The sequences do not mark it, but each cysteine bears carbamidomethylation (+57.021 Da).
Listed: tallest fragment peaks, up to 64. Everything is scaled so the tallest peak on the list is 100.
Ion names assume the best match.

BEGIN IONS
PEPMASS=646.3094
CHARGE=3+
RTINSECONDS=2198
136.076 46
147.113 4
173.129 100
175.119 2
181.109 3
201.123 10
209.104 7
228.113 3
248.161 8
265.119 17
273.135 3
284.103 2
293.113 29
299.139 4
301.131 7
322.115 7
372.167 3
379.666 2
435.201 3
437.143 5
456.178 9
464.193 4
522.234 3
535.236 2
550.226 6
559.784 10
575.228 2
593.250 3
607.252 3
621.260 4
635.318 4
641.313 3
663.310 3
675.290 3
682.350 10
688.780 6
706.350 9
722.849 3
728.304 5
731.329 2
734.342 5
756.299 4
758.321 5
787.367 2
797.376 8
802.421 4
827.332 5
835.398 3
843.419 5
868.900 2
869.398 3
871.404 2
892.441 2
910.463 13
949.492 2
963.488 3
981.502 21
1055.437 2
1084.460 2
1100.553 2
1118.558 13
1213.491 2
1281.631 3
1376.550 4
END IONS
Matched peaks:
147.113: y1+ +K
248.161: y2+ +T
682.350: y6+
797.376: y7+ +D
910.463: y8+ +L
981.502: y9+ +A
1118.558: y10+ +H
559.784: y10++
1281.631: y11+ +Y
641.313: y11++
722.849: y12++ +Y
787.367: y13++ +E
868.900: y14++ +Y
201.123: b2+ +SI
963.488: y9-H2O+
1100.553: y10-H2O+
173.129: a2+
181.109: int HA-CO
209.104: int HA
265.119: int YE-CO
273.135: int YH-CO
293.113: int YE
301.131: int YH
322.115: int SD[Dehydrated]H
372.167: int YHA
435.201: int SD[Dehydrated]HL
437.143: int DSD[Dehydrated]H
456.178: int YEY
464.193: int YYH
136.076: Imm-Y
869.398: y14++ isotope
Suggested sequence: SIYEYYHALDSD[Dehydrated]HLTK - 0.65; or SIYEYYHALDS[Dehydrated]DHLTK - 0.15; or SIYEYYHALD[Dehydrated]SDHLTK - 0.05
Positional isomers that this scan does not fully resolve.
From protein: Hypoxia-inducible factor 1-alpha (HIF1A, Q16665)

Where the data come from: The sample was taken from Homo sapiens. Proteolytic enzyme: trypsin. MS/MS on Q Exactive, fragmentation by HCD.